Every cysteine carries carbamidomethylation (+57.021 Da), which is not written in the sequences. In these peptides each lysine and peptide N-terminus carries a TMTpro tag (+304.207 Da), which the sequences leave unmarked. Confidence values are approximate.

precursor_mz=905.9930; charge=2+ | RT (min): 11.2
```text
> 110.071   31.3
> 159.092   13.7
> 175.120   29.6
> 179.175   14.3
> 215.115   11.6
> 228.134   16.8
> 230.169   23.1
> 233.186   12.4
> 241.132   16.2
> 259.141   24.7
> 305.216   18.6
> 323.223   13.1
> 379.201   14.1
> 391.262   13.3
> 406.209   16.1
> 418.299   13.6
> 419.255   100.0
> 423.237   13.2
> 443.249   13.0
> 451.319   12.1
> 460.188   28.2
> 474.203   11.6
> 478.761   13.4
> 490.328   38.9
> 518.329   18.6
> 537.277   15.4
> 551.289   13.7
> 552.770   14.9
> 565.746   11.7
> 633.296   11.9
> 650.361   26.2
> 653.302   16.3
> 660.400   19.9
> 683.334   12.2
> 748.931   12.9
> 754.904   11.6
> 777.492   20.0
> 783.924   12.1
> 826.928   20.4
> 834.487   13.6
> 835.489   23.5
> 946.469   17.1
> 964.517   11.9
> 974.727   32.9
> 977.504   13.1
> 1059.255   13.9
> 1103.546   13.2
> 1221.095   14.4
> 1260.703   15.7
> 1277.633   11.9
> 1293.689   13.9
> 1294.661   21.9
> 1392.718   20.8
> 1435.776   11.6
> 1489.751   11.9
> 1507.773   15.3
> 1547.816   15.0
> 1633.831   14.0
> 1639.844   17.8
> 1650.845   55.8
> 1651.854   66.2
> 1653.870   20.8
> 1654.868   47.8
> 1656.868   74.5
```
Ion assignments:
y1 175.120
y3 423.237
y4 551.289
y5 650.361
y7 834.487
y12 1392.718
b1 419.255
b2 518.329
b6 977.504
b9 1260.703
y2-17 259.141
y3-17 406.209
a1 391.262
a2 490.328
internal-GLCE 460.188
internal-LCEA 474.203
intact tag 305.216
What it could be:
1. NVGLCEAIVQFTR | firm, 99%
Elemental formula: C73[13C]7H132N20[15N]2O23S
Precursor mass error: -1.0 ppm
Bonds covered: 7 of 12
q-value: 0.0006
Taxon: Homo sapiens
Measured neutral mass: 1809.971 Da

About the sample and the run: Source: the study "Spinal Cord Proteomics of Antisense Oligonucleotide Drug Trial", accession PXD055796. Derived from Homo sapiens. The sample: run type: fraction series; material: spinal cord tissue; extract: high-pH reversed-phase peptide fraction; fraction: 06. Cleaved with trypsin. How were the spectra acquired? On Orbitrap Astral, using HCD.